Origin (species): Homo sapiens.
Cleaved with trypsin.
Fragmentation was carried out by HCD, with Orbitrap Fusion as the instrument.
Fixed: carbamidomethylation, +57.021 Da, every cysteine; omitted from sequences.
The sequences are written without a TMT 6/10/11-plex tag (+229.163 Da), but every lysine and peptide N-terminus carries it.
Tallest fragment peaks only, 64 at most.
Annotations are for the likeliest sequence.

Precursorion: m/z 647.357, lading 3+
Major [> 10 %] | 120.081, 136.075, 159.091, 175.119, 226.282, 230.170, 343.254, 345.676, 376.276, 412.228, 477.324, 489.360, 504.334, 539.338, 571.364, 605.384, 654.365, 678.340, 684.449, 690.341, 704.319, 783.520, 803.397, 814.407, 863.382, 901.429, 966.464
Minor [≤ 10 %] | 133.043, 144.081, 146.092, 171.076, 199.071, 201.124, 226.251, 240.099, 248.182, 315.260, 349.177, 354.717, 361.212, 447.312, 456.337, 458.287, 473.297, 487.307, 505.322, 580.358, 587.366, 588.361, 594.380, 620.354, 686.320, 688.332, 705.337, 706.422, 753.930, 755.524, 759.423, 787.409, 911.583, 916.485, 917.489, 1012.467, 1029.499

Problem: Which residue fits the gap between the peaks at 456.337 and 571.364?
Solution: Gap: 115.027 | Match: aspartate (D) | Residue mass: 115.027

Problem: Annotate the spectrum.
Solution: y1 +K 376.276; y2 +Y 539.338; y3 +N[Deamidated] 654.365; y5 +SC 901.429; b1 +L 343.254; b2 +L 456.337; b3 +D 571.364; b4 +L 684.449; b5 +V 783.520; b6 +Q 911.583; y6-17 1012.467; a1 315.260; a5 755.524; imm C(cam) 133.043; imm Y 136.075; whole tag 230.170

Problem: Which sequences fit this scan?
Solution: LLDLVQQSCN[Deamidated]YK
Match confidence: 99%
Lower-ranked matches: none found

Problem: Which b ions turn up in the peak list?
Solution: b1, b2, b3, b4, b5 and b6.